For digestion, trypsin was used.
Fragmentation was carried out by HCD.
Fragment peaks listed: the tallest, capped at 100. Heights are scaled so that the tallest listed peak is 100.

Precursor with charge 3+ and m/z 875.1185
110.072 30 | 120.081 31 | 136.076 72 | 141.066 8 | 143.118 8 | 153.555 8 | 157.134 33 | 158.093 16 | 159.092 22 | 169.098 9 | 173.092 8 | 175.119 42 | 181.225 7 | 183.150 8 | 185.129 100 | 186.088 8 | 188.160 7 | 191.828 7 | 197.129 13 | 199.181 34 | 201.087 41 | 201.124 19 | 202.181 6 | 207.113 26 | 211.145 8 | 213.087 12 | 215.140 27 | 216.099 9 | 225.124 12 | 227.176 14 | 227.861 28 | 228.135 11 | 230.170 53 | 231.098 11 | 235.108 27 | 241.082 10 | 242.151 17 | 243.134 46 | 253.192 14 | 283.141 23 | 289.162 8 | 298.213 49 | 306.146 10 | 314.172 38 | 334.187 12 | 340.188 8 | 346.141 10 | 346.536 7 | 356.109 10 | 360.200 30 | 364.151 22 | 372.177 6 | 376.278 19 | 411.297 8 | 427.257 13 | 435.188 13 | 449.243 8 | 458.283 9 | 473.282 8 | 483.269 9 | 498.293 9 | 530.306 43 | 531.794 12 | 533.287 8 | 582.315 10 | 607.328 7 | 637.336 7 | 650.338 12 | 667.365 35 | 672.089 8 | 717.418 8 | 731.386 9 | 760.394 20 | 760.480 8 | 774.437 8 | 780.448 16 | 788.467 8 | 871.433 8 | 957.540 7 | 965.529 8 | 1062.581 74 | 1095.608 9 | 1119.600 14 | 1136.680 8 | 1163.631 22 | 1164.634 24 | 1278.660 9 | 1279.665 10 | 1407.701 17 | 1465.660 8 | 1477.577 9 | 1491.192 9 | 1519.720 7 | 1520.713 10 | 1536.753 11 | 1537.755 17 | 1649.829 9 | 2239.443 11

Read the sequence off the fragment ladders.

A precursor at m/z 875.1185 with charge 3+ means a neutral mass of 2622.334 Da.

y ladder as read from the C-terminus, with water plus a proton (19.018) as the base:
y1 175.119: +156.101 = R
y2 289.162: +114.043 = N
y3 360.200: +71.038 = A
y4 473.282: +113.082 = L/I
y5 530.306: +57.024 = G
y6 667.365: +137.059 = H
y7 780.448: +113.083 = L/I
y9 965.529: +185.081 = a gap that may be A + N, or G + Q (this step gives no order)
y10 1062.581: +97.052 = P
y11 1163.631: +101.050 = T
y12 1278.660: +115.029 = D
y13 1407.701: +129.041 = E
y14 1536.753: +129.052 = E
y15 1649.829: +113.076 = L/I
Interval from the last y ion to the full peptide (MH+): 973.51 = unidentified residues

Here is the b series, read from the N-terminus and starting from a proton (1.007):
b2 185.129: +184.122 = a gap that may be A + L/I (this step gives no order)
b3 298.213: +113.084 = L/I
b4 411.297: +113.084 = L/I
b 774.437: +363.140 = unidentified residues

b 774.437 plus y 1649.829 differs from the neutral mass plus two protons by 200.08 = a gap that may be A + E (this step gives no order)

What the steps support is <184.122>LL<363.140><200.08>LEEDTP<185.081>LHGLANR; they leave the rest open. Read L as L or I.

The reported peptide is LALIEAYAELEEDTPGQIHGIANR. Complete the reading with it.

184.122 Da is LA, whose residues add up to 184.121.
363.140 Da is EAY, whose residues add up to 363.143.
200.08 Da is AE, whose residues add up to 200.080.
185.081 Da is GQ, whose residues add up to 185.080.
Its calculated mass is 2622.329 Da, and the precursor gives 2622.334.

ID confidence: 99%
Peak labels: 110.07 (imm(H)), 136.08 (imm(Y)), 157.13 (a2), 158.09 (y1-NH3), 173.09 (internal-EA-CO), 175.12 (y1), 185.13 (b2), 186.09 (internal-GQ), 199.18 (internal-LI-CO), 201.09 (internal-EA), 207.11 (internal-AY-CO), 215.14 (internal-IE-CO), 225.12 (internal-IE-H2O), 227.18 (internal-LI), 235.11 (internal-AY), 242.15 (internal-QI), 243.13 (internal-IE), 283.14 (internal-PGQ), 289.16 (y2), 298.21 (b3), 306.15 (internal-AYA), 314.17 (internal-IEA), 334.19 (y6(2+)), 346.14 (internal-EAY-H2O), 360.20 (y3), 364.15 (internal-EAY), 372.18 (internal-ELE), 411.30 (b4), 427.26 (internal-ALIE), 435.19 (internal-EAYA), 473.28 (y4), 483.27 (y9(2+)), 530.31 (y5), 531.79 (y10(2+)), 533.29 (internal-PGQIH), 582.32 (y11(2+)), 650.34 (y6-NH3), 667.37 (y6), 774.44 (b7), 780.45 (y7), 965.53 (y9), 1062.58 (y10), 1163.63 (y11), 1164.63 (y11+i), 1278.66 (y12), 1279.67 (y12+i), 1407.70 (y13), 1519.72 (y14-NH3), 1520.71 (y14-NH3+i), 1536.75 (y14), 1537.76 (y14+i), 1649.83 (y15)